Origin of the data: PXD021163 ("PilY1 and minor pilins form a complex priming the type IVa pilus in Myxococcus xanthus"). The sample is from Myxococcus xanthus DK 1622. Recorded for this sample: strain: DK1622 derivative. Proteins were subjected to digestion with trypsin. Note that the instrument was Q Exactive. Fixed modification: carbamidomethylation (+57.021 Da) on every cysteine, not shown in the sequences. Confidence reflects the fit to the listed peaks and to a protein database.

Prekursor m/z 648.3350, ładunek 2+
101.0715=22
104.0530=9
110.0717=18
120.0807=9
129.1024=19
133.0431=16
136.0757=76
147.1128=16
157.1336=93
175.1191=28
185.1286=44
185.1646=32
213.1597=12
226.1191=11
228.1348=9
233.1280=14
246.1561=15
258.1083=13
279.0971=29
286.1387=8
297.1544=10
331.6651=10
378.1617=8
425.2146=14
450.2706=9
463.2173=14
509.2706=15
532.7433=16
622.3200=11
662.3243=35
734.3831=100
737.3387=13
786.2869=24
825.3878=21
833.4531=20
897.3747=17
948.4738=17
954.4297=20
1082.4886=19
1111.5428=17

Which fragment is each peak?
147.1128: y1+ | 509.2706: y4+ | 734.3831: y6+ | 833.4531: y7+ | 948.4738: y8+ | 1111.5428: y9+ | 185.1286: b2+ | 463.2173: b4+ | 129.1024: y1-H2O+ | 157.1336: a2+ | 226.1191: internal PQ | 279.0971: internal YD | 297.1544: internal PQA | 425.2146: internal PQAQ | 101.0715: immonium Q | 136.0757: immonium Y

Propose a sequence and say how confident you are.
AIYDVPQAQYK
Confidence in the match: 0.99